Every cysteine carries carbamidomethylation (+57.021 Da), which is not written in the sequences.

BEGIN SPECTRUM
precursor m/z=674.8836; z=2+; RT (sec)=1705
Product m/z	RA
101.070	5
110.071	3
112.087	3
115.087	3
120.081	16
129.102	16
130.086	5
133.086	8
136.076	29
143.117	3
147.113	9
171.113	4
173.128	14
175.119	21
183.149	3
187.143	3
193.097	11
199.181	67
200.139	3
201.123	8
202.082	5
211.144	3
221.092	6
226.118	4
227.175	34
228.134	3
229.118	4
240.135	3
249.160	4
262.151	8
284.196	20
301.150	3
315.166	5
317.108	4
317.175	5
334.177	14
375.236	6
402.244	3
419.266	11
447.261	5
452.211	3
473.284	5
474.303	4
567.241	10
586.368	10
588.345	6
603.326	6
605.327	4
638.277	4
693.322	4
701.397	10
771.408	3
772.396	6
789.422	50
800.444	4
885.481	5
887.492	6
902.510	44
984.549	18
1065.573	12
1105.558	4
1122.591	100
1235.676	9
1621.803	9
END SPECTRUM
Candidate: ILGYLNSNVLSR - high, 99%
PTMs: none | Monoisotopic mass: 1347.7510 Da | Mass error: +1.2 ppm | Cleavages seen: 10 of 11 | Observed mass: 1347.753 Da
Assignments:
m/z 112.087: imm. R-17
m/z 136.076: imm. Y
m/z 143.117: int LG-28
m/z 171.113: int LG
m/z 173.128: int LS-28
m/z 175.119: y1
m/z 193.097: int GY-28
m/z 199.181: a2
m/z 200.139: int LN-28
m/z 201.123: int LS
m/z 202.082: int NS
m/z 221.092: int GY
m/z 227.175: b2
m/z 228.134: int LN
m/z 262.151: y2
m/z 284.196: b3
m/z 301.150: int SNV
m/z 315.166: int LNS
m/z 334.177: int LGY
m/z 375.236: y3
m/z 419.266: a4
m/z 447.261: b4
m/z 474.303: y4
m/z 588.345: y5
m/z 771.408: y7-18
m/z 772.396: y7-17
m/z 789.422: y7
m/z 885.481: y8-17
m/z 902.510: y8
m/z 1065.573: y9
m/z 1105.558: y10-17
m/z 1122.591: y10
m/z 1235.676: y11
Likely co-fragmented peptide: ILATPPQEDAPSVDIANIR (3+), giving y3 402.244, y4 473.284, y5 586.368, y6 701.397, y8 887.492, y9 984.549

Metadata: The biological source of the sample is Mus musculus. Protease for the digest: trypsin. The mass spectrometer was Q Exactive HF.